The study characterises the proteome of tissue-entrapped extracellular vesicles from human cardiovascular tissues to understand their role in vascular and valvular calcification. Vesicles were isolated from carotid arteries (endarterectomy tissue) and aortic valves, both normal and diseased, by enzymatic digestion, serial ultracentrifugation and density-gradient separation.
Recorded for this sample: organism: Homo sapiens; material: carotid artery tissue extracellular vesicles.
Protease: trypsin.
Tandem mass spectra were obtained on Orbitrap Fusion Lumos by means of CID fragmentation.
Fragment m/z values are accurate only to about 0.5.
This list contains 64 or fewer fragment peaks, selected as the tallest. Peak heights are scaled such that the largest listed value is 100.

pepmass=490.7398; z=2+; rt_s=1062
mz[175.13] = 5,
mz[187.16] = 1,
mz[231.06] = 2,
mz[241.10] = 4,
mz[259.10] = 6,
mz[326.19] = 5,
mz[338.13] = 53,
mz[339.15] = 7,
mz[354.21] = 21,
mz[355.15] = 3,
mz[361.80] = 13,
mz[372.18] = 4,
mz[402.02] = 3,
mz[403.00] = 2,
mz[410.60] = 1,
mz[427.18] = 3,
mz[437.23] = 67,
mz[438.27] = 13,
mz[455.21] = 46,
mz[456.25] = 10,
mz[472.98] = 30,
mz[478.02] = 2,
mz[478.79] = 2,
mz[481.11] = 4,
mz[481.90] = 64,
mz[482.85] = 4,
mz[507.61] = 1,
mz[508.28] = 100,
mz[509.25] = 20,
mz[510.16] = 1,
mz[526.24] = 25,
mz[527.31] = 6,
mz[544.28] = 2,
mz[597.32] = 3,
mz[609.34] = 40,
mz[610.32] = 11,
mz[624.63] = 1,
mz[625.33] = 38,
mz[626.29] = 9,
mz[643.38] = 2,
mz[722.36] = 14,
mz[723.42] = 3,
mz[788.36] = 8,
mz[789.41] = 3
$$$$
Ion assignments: y1 = 175.13 | y2 = 338.13 | y3 = 437.23 | y4 = 508.28 | y5 = 609.34 | y6 = 722.36 | y6 2+ = 361.80 | b2 = 259.10 | b3 = 372.18 | b5 = 544.28 | b6 = 643.38 | b2-H2O = 241.10 | b3-H2O = 354.21 | b4-H2O = 455.21 | b5-H2O = 526.24 | b6-H2O = 625.33 | b7-H2O = 788.36 | a2 = 231.06 | precursor-H2O 2+ = 481.90 | y3 isotope = 438.27 | b4-H2O isotope = 456.25 | y4 isotope = 509.25 | b5-H2O isotope = 527.31 | y5 isotope = 610.32 | b6-H2O isotope = 626.29 | y6 isotope = 723.42 | b7-H2O isotope = 789.41
Rank 1: EELTAVM[+31.9898]R
Certainty: 0.90
Modified residues: dioxidation on M7
Chemical formula: C39H69N11O16S
Calculated mass: 979.4644 Da
Intensity explained: 89%
Backbone bonds with an ion: 6 of 7
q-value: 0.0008
Stretches of unproven order: none